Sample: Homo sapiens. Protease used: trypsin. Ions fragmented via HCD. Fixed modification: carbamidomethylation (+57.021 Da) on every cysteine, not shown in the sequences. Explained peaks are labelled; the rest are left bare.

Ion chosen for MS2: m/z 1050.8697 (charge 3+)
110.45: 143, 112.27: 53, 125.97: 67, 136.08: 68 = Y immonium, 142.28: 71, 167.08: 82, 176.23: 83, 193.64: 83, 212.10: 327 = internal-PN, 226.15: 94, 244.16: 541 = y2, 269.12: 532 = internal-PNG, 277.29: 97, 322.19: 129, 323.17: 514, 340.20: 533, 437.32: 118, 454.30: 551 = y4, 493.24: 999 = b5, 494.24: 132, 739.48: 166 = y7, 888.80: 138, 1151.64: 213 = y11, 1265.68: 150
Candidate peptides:
#1 [Gln->pyro-Glu]-QLPNGVYTTAEQRPNAYIPEADATLPLPK, 0.60
#2 something else, 0.40
Precursor neutral mass: 3149.587 Da